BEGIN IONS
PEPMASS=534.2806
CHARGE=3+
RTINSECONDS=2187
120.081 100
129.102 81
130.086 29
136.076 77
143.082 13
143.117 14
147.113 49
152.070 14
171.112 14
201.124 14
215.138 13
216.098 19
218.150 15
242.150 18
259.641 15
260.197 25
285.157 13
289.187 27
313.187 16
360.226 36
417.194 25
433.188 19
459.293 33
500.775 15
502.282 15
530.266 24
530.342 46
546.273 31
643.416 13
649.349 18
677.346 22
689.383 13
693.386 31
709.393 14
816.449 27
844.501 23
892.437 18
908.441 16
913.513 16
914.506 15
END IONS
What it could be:
#1 RM[Oxidation]ELFSQYAVAAAK [firm, 99%]
Calculated mass: 1599.8079 Da; Backbone bonds with an ion: 9 of 13; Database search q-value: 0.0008; Taxon: Anaerostipes caccae; Measured neutral mass: 1599.820 Da; Order taken from the database: R1-M2, F5-Q7, Y8-A9
Peaks accounted for: 120.081 -> Imm-F, 129.102 -> y1-H2O, 130.086 -> y1-NH3, 136.076 -> Imm-Y, 143.082 -> AA internal, 143.117 -> AV-CO internal, 147.113 -> y1, 171.112 -> AV internal, 201.124 -> y2-NH3, 216.098 -> SQ internal, 218.150 -> y2, 242.150 -> AVA internal, 289.187 -> y3, 313.187 -> AVAA internal, 360.226 -> y4, 433.188 -> b3, 459.293 -> y5, 546.273 -> b4, 649.349 -> y12^2+, 693.386 -> y7, 908.441 -> b7

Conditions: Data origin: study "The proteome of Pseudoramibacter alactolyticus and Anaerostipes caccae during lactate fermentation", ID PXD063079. Organisms in this study: Anaerostipes caccae and Pseudoramibacter alactolyticus. Recorded for this sample: material: cells; time: mid-exponential phase. Enzyme used for proteolysis: trypsin. MS instrument: Q Exactive | fragmentation: HCD.